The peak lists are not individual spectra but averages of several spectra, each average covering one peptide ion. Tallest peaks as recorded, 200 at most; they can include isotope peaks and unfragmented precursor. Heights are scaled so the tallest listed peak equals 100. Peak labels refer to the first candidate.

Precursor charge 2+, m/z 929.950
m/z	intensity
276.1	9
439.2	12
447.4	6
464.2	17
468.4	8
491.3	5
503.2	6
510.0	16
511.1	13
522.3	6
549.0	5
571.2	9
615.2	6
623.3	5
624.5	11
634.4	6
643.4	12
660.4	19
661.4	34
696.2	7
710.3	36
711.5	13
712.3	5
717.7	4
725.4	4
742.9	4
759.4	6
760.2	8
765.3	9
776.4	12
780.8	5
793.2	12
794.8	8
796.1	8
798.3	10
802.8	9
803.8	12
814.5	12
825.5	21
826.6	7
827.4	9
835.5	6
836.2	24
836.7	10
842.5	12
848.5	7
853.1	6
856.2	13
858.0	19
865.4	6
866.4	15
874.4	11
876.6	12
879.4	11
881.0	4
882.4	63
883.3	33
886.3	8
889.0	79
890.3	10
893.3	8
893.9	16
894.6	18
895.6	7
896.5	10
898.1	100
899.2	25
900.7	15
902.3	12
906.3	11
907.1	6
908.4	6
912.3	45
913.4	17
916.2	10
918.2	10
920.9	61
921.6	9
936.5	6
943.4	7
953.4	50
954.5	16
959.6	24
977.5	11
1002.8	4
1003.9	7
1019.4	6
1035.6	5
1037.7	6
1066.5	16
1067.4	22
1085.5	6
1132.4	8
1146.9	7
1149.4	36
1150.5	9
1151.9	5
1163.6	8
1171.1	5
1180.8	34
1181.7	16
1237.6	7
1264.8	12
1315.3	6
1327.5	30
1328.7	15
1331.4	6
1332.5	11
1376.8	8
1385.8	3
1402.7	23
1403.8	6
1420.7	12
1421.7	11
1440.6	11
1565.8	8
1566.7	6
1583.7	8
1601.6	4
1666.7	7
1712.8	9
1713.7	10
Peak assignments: 276.1 y2 +EK, 439.2 y3 +Y, 510.0 y4 +A, 623.3 y5 +L, 710.3 y6 +S, 825.5 y7 +D, 882.4 y8 +G, 953.4 y9 +A, 1066.5 y10 +L, 1180.8 y11 +N, 1327.5 y12 +M[Oxidation], 1440.6 y13 +L, 793.2 b7, 906.3 b8 +L, 977.5 b9 +A, 1149.4 b11 +GD, 1420.7 b14 +SLA, 1583.7 b15 +Y, 1712.8 b16 +E, 865.4 y8-NH3, 936.5 y9-NH3, 1163.6 y11-NH3, 661.4 b6-H2O, 776.4 b7-NH3, 1132.4 b11-NH3, 1332.5 b13-NH3, 1402.7 b14-H2O, 1565.8 b15-H2O, 765.3 a7, 920.9 precursor-H2O++, 826.6 y7 isotope, 883.3 y8 isotope, 954.5 y9 isotope, 1150.5 b11 isotope, 1181.7 y11 isotope, 1328.7 y12 isotope, 1403.8 b14-H2O isotope, 1421.7 b14 isotope, 1713.7 b16 isotope
Sequence: IGTM[Oxidation]LM[Oxidation]NLAGDSLAYEK
Conf.: 0.99
Modifications: oxidation on M4 and oxidation on M6 | Elemental formula: C79H131N19O28S2 | From protein: Uridine kinase (urk1, O74427) | Residues the ladder does not order: I1-M4

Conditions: Biological source: Schizosaccharomyces pombe. Tandem mass spectra were obtained by CID. The fragment scans are low resolution (about ±0.5 m/z).